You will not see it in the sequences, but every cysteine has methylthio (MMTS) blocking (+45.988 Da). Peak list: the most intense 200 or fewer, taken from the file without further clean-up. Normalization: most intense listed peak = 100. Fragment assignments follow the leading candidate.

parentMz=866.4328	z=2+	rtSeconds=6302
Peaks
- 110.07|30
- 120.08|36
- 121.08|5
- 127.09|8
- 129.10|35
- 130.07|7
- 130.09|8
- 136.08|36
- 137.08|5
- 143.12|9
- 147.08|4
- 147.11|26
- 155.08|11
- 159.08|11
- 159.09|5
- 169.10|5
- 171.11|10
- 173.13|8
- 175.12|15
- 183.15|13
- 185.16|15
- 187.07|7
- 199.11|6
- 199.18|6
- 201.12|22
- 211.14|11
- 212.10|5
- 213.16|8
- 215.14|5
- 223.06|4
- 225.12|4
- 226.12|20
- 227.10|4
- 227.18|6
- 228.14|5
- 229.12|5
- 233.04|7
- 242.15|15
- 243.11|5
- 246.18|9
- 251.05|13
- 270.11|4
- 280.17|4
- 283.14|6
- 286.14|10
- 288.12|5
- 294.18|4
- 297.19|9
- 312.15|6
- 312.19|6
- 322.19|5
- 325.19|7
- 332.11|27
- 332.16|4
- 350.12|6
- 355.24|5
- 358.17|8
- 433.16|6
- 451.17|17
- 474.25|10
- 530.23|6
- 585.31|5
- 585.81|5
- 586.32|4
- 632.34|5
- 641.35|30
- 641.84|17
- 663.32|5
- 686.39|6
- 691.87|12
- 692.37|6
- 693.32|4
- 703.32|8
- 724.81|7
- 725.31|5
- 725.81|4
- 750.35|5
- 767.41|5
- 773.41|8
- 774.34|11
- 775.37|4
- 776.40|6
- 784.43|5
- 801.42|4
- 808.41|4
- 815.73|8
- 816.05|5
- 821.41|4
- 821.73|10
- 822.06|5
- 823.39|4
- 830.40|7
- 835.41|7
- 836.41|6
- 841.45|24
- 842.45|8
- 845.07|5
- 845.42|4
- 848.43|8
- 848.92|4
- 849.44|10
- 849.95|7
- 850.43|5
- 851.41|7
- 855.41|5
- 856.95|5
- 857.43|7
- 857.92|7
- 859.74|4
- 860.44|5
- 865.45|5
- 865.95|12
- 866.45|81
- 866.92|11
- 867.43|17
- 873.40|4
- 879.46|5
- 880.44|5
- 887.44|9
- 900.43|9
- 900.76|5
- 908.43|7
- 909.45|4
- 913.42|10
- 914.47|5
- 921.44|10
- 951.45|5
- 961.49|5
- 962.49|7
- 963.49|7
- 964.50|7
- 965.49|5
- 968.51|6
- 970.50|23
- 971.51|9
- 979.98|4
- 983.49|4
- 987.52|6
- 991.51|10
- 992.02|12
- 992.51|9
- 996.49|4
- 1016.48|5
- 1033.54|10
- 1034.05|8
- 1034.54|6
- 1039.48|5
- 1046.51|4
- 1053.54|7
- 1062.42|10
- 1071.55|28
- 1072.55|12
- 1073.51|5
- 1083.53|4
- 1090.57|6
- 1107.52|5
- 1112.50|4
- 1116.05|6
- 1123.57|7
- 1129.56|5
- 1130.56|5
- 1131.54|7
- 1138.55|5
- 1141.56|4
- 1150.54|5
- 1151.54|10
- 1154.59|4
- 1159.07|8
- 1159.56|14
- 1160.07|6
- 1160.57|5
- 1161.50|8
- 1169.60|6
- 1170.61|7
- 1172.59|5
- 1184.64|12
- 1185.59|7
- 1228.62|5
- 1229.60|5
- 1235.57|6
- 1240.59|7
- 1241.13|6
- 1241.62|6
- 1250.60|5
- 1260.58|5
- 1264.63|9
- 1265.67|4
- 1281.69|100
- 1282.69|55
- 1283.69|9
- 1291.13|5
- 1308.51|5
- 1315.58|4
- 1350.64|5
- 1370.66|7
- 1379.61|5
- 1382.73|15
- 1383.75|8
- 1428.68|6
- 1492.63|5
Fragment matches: immonium F = 120.08 | immonium F M+1 = 121.08 | immonium Y = 136.08 | immonium Y M+1 = 137.08 | y1 = 175.12 | a2 = 223.06 | b2-H2O = 233.04 | b2 = 251.05 | int TEG-H2O = 270.11 | int TEG = 288.12 | int TPL-H2O = 294.18 | int TPL = 312.19 | y2 = 322.19 | b3-H2O = 332.11 | b3 = 350.12 | b4-H2O = 433.16 | b4 = 451.17 | y11-H2O++ = 632.34 | y11++ = 641.35 | y12++ = 691.87 | y12++ M+1 = 692.37 | y6-NH3 = 767.41 | y6 = 784.43 | y7 = 841.45 | parent-H2O++ = 857.43 | parent-NH3++ = 857.92 | y8 = 970.50 | y8 M+1 = 971.51 | y9-H2O = 1053.54 | y9 = 1071.55 | y9 M+1 = 1072.55 | y10 = 1184.64 | y11 = 1281.69 | y11 M+1 = 1282.69 | y11 M+2 = 1283.69 | y12 = 1382.73
Sequences that fit:
* CTVTPLTEGSLYVFR | 0.99
Mods: only the fixed ones | Bonds covered: 10 of 14 | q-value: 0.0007 | Precursor neutral mass: 1730.851 Da | Order not shown by the fragments: C1-T2, S10-V13

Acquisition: organism=Rattus norvegicus. Sample details: strain: BXH6 recombinant inbred; material: liver; genotype: Tuft1 nonsense mutant. Digested with trypsin. MS/MS on Orbitrap Exploris 480, fragmentation by HCD.